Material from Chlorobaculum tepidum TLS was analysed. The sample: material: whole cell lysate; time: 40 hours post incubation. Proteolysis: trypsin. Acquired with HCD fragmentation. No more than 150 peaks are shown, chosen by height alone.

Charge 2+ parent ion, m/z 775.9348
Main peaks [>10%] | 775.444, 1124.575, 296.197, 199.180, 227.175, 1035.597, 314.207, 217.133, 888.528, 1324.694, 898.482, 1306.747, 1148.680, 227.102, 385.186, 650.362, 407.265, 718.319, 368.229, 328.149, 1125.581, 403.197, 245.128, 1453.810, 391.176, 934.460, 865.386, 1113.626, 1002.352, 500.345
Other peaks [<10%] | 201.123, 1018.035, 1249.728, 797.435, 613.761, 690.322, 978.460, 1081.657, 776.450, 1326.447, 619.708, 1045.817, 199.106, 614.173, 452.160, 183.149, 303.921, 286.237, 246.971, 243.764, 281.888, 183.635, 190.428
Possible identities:
1. LLSLPETFGWFIK | 99%
Formula: C78H115N15O18
Monoisotopic mass: 1549.8545 Da
Matched intensity: 48%
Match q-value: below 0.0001
Species: Chlorobaculum tepidum
Neutral mass: 1549.855 Da
Order not fixed by the main ion series: P5-E6, G9-W10, F11-K13
Fragment matches:
m/z 407.265: y3
m/z 650.362: y5
m/z 797.435: y6
m/z 898.482: y7
m/z 1124.575: y9
m/z 1324.694: y11
m/z 227.175: b2
m/z 314.207: b3
m/z 296.197: b3-H2O
m/z 199.180: a2
m/z 199.106: int. PE-CO
m/z 201.123: int. LS
m/z 227.102: int. PE
m/z 328.149: int. PET
m/z 391.176: int. FGW
m/z 718.319: int. PETFGW
m/z 1125.581: y9 iso1